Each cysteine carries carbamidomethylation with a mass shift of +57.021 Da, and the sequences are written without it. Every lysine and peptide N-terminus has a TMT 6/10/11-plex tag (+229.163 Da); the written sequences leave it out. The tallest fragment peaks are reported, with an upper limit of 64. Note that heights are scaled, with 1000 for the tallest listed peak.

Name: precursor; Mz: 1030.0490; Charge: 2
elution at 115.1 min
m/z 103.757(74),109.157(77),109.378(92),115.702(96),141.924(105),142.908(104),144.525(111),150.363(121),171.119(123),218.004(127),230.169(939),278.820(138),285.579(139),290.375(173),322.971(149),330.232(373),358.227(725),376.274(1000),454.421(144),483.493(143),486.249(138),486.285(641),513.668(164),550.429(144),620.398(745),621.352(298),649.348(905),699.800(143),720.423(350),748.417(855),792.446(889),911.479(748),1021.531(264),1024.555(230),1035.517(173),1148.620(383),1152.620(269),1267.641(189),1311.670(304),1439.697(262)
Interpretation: QQYVYLQDGDMIK 0.99
Mods: only the fixed ones
Precursor mass error: -1.3 ppm
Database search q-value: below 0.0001
From protein: Endoribonuclease LACTB2 (LACTB2, A0ABI7W6X0)
Precursor neutral mass: 2058.083 Da
Fragment ions: 376.274 (y_1), 230.169 (cleaved tag), 649.348 (b_3), 792.446 (y_5), 748.417 (b_4), 911.479 (b_5), 620.398 (y_3), 358.227 (b_1), 486.285 (b_2), 1148.620 (y_8), 330.232 (a_1), 720.423 (a_4), 1311.670 (y_9), 621.352 (a_3), 1152.620 (b_7), 1021.531 (prec-NH3++), 1439.697 (b_10), 1024.555 (b_6), 1267.641 (b_8)

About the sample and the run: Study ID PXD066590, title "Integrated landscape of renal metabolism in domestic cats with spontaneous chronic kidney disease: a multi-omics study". Sample: Felis catus. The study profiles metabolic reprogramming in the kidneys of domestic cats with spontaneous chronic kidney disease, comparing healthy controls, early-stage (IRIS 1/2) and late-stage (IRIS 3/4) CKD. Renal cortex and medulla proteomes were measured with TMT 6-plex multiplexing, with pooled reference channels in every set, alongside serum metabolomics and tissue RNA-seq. Recorded for this sample: material: kidney cortex. Digest: trypsin. Acquisition was done on Orbitrap Fusion Lumos.